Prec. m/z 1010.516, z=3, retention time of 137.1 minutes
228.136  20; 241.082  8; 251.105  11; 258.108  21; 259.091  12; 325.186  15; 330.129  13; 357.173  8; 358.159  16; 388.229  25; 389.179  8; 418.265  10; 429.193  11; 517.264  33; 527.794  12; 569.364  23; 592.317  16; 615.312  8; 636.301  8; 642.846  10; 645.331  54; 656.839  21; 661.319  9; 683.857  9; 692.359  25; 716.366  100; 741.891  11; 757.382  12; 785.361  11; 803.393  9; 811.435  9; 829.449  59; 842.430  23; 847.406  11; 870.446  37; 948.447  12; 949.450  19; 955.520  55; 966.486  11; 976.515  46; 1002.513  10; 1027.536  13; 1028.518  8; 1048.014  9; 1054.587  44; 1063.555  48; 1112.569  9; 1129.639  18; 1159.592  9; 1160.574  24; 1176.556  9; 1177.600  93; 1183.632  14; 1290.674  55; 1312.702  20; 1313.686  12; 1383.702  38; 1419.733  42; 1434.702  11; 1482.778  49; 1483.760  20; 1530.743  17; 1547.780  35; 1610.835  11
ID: KLNSGDNLIVEEAVQELNSFLAQENVR
ID confidence: 99%
Calculated mass: 3028.5465 Da
Share of listed intensity explained: 78%
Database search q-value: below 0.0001
Source protein: E3 ubiquitin protein ligase (Rnf20, G3HJY1)
Organism: Cricetulus griseus
Precursor neutral mass: 3028.526 Da
Fragment ions: LN internal at 228.136; EE-H2O internal at 241.082; QE internal at 258.108; EE internal at 259.091; EEA internal at 330.129; VEE internal at 358.159; y3 at 388.229; y4 at 517.264; b10^2 at 527.794; b11^2 at 592.317; b6 at 615.312; y5 at 645.331; b12^2 at 656.839; b13-NH3^2 at 683.857; b13^2 at 692.359; y6 at 716.366; b14^2 at 741.891; y7-H2O at 811.435; y7 at 829.449; b8 at 842.430; b16^2 at 870.446; b9 at 955.520; y8 at 976.515; b19^2 at 1027.536; b10 at 1054.587; y9 at 1063.555; y10-H2O at 1159.592; y10-NH3 at 1160.574; y10 at 1177.600; b11 at 1183.632; y11 at 1290.674; b13 at 1383.702; y12 at 1419.733; b14 at 1482.778; y13-NH3 at 1530.743; y13 at 1547.780; b15 at 1610.835

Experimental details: Sample from Cricetulus griseus. Experimental condition: strain: CHO-K1 (monoclonal antibody producing); material: cells; medium: SFM-II; treatment: temperature shift to 31 °C. The proteins had been digested by trypsin. MS instrument: Orbitrap Eclipse | fragmentation: HCD.